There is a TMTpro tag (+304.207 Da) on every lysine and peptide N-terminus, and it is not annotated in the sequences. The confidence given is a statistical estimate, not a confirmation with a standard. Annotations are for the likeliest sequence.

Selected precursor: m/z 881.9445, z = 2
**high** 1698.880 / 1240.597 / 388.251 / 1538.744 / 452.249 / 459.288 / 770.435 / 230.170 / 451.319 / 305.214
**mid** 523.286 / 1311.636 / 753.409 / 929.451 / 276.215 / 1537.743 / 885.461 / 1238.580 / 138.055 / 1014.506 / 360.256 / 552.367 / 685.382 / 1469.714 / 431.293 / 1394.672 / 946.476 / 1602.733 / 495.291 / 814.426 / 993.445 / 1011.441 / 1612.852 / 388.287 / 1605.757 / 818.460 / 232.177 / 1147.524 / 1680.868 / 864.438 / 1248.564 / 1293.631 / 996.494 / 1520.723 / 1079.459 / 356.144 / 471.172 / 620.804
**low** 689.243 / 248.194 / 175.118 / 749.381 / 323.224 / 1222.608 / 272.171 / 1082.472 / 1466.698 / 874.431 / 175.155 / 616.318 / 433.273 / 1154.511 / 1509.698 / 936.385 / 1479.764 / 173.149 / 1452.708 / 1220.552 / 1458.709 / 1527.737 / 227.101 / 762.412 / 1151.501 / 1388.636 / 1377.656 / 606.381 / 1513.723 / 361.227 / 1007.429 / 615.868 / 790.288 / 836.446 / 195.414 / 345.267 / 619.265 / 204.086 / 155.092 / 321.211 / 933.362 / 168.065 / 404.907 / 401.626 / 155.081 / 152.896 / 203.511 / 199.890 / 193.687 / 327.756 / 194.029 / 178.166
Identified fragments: y1 = 451.319, y2 = 552.367, y3 = 770.435, y4 = 885.461, y5 = 1014.506, y7 = 1240.597, y7(2+) = 620.804, y8 = 1311.636, b1 = 452.249, b2 = 523.286, b4 = 749.381, b6 = 993.445, y3-NH3 = 753.409, y5-H2O = 996.494, y8-H2O = 1293.631, b2-CH4SO = 459.288, b4-CH4SO = 685.382, b5-CH4SO = 814.426, b6-CH4SO = 929.451, b7-CH4SO = 1147.524, b8-CH4SO = 1248.564, a2 = 495.291, internal PEE = 356.144, internal PEED = 471.172, internal PEEDW(+31.99) = 689.243, internal PEEDW(+31.99)T = 790.288, cleaved tag = 305.214
Rank 1: M(+15.99)APEEDW(+31.99)TK (90%)
Calculated monoisotopic mass: 1761.8740 Da | Precursor mass error: +0.2 ppm | Matched intensity: 45% | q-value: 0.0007 | Protein match: GDP-fucose protein O-fucosyltransferase 2 (Pofut2, Q8VHI3) | Taxon: Mus musculus | Precursor neutral mass: 1761.874 Da | Order taken from the database: P3-E4

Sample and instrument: The biological source of the sample is Mus musculus. Cleaved with trypsin. Instrument for these spectra: Orbitrap Fusion Lumos.